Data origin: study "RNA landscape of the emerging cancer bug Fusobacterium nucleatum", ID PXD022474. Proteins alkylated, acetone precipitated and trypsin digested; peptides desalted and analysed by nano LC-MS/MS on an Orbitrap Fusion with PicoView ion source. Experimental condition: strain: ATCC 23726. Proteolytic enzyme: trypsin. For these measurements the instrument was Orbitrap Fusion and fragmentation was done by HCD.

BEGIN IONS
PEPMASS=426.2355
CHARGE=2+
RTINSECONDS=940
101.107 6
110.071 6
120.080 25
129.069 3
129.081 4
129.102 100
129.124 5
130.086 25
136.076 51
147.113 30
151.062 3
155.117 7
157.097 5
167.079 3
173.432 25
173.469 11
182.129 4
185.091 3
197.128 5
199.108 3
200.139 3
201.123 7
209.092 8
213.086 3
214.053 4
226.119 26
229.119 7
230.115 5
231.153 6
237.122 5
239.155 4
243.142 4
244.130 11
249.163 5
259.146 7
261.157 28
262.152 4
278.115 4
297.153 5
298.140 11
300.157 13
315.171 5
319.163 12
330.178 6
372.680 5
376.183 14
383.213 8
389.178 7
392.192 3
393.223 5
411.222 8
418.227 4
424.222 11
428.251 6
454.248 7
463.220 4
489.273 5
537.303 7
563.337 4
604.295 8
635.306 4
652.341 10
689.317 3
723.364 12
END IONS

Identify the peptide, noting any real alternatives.
* KADLYNK | 99%

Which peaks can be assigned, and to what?
a1 101.11; y1-H2O 129.10; y1-NH3 130.09; Imm-Y 136.08; y1 147.11; b2-H2O 182.13; b2 200.14; y2-NH3 244.13; y2 261.16; b3-H2O 297.15; b3-NH3 298.14; internal ADL 300.16; b3 315.17; b4-NH3 411.22; y3 424.22; b4 428.25; internal ADLY 463.22; y4 537.30; y5-NH3 635.31; y5 652.34; y6 723.36

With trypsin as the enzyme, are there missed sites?
1 missed: after K1.

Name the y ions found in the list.
y1, y2, y3, y4, y5 and y6.